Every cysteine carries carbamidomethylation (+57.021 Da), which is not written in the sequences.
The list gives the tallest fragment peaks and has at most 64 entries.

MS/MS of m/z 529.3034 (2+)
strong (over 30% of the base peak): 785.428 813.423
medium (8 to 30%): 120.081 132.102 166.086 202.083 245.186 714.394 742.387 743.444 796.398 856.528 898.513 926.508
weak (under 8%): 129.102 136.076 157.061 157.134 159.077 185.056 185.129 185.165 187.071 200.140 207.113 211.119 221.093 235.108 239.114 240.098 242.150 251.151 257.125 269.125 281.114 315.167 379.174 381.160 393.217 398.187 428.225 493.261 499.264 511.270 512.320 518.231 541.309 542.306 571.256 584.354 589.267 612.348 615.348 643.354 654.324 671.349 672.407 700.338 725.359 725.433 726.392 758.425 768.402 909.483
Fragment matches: 132.102 (y_1 +L), 245.186 (y_2 +L), 672.407 (y_6), 743.444 (y_7 +A), 856.528 (y_8 +I), 202.083 (b_2 +SN), 315.167 (b_3 +I), 542.306 (b_5 +AR), 671.349 (b_6 +E), 742.387 (b_7 +A), 813.423 (b_8 +A), 926.508 (b_9 +L), 725.433 (y_7-H2O), 185.056 (b_2-NH3), 654.324 (b_6-NH3), 725.359 (b_7-NH3), 796.398 (b_8-NH3), 909.483 (b_9-NH3), 643.354 (a_6), 714.394 (a_7), 785.428 (a_8), 898.513 (a_9), 157.134 (int(IA-CO)), 185.129 (int(IA)), 428.225 (int(AREA))
Peptide matches:
- SNIAREAALL - 99%
Chemical formula: C45H80N14O15 | Calculated monoisotopic mass: 1056.5928 Da | Precursor mass error: -0.5 ppm | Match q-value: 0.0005 | Source protein: Probable 3-ketoacyl-CoA thiolase (hadb-1, P34255) | Protein positions: 85-94 | Species: Caenorhabditis elegans | Precursor neutral mass: 1056.592 Da | Residues whose order the peaks leave open: S1-N2

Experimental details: Organism: Caenorhabditis elegans. Experimental condition: strain: syp-4::ha(ie29); gfp::cosa-1(meIs8); genotype: HA-tagged SYP-4, GFP-tagged COSA-1; material: meiotic nuclei from germline; time: young adult (48 hours after L1); medium: peptone-enriched nematode growth medium with E. coli OP50; treatment: bait: anti-HA antibody (SYP-4::HA); extract: anti-HA immunoprecipitation, in-gel digestion. The digesting enzyme was chymotrypsin.